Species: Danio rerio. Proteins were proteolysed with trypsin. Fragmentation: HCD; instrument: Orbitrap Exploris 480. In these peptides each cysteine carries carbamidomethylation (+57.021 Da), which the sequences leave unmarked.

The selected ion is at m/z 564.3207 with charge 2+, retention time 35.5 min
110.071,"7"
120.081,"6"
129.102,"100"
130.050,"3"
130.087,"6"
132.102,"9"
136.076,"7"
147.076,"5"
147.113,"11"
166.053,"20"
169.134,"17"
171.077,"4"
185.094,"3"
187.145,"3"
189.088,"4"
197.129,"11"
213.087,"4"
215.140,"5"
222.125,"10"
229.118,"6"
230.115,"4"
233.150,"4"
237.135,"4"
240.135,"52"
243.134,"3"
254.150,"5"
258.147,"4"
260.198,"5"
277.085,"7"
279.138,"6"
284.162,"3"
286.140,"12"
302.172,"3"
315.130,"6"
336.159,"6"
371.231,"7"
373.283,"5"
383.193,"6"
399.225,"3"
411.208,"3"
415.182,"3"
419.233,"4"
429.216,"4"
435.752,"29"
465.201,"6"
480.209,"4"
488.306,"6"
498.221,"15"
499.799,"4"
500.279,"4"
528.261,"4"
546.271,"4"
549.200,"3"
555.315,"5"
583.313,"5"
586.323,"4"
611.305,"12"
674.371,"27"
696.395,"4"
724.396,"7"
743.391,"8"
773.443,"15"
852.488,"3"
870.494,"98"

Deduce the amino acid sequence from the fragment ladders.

The precursor has m/z 564.3207 and charge 2+, which gives a neutral mass of 1126.627 Da.

The y series goes from the C-terminus, and its starting value is water plus a proton (19.018):
y1 147.113: +128.095 = K
y2 260.198: +113.085 = L/I
y3 373.283: +113.085 = L/I
y4 488.306: +115.023 = D
y? 674.371: +186.065 = a gap that may be W, or A + D, or E + G (this step gives no order)
y? 773.443: +99.072 = V
y? 870.494: +97.051 = P
The gap from the last y ion to the whole peptide (MH+) is 257.14, which corresponds to a gap that may be E + K, or R + T (this step gives no order)

That gives [257.14 Da]PV[186.065 Da]DLLK; these steps do not settle the rest. L is written for L/I.

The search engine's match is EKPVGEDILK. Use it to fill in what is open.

257.14: EK, 257.138 by calculation
186.065: GE, 186.064 by calculation
Its calculated mass is 1126.623 Da, and the precursor gives 1126.627.

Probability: 99%
Fragment annotation: y1-18 at 129.102, y8 at 870.494, b2-18 at 240.135, y8(2+) at 435.752, y6 at 674.371, int PV-28 at 169.134, y7 at 773.443, int PVGED at 498.221, int PVGEDI at 611.305, int VGE at 286.140, int PV at 197.129, y1 at 147.113, int DI at 229.118, y1-17 at 130.087, int PVGE at 383.193, y4 at 488.306, parent-18(2+) at 555.315, int PVG at 254.150, y2 at 260.198, y3 at 373.283, b2 at 258.147, y9(2+) at 499.799, int GEDI at 415.182, y8-18 at 852.488